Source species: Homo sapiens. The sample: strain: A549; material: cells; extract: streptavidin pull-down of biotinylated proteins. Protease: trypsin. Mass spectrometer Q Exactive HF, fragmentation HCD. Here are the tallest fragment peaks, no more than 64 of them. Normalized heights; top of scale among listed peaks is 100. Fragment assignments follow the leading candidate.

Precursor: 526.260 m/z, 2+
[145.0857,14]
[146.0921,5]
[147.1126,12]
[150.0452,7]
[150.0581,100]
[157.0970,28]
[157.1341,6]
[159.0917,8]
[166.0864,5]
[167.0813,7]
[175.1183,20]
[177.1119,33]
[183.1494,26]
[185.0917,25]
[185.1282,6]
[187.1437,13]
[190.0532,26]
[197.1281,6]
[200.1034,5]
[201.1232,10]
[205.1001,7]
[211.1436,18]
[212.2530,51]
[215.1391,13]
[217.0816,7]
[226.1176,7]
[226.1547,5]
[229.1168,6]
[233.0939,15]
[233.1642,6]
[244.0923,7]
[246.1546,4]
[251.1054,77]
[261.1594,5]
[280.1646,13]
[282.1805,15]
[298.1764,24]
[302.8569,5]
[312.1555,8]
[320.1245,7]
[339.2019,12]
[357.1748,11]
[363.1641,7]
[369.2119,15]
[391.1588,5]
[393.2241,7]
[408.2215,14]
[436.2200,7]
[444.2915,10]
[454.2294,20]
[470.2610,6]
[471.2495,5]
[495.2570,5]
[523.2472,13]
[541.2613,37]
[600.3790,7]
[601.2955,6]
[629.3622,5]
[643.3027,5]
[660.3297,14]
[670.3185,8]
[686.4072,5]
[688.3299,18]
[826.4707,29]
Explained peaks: 150.0581 y1 +M, 251.1054 y2 +T, 185.0917 b2 +SP, 298.1764 b3 +L, 369.2119 b4 +A, 541.2613 b6 +GD, 688.3299 b7 +F, 233.0939 y2-H2O, 167.0813 b2-H2O, 280.1646 b3-H2O, 408.2215 b5-H2O, 523.2472 b6-H2O, 670.3185 b7-H2O, 157.0970 a2, 660.3297 a7, 157.1341 internal LA-CO, 183.1494 internal PL-CO, 185.1282 internal LA, 187.1437 internal IT-CO, 197.1281 internal IT-H2O, 211.1436 internal PL, 215.1391 internal IT, 233.1642 internal FI-CO, 244.0923 internal AGD, 261.1594 internal FI, 282.1805 internal PLA, 320.1245 internal GDF, 339.2019 internal PLAG, 357.1748 internal LAGD, 391.1588 internal AGDF, 454.2294 internal PLAGD, 601.2955 internal PLAGDF
Call: SPLAGDFITM
Chance of being right: 99%
Could also be: nothing close
Molecular formula: C47H74N10O15S
Calculated mass: 1050.5056 Da
Intensity explained: 63%
Bond coverage: 7 of 9
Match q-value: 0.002
Protein match: Actin-like protein 6A (ACTL6A, O96019)
Position in protein: 195-204
Residues the ladder does not order: S1-P2, G5-D6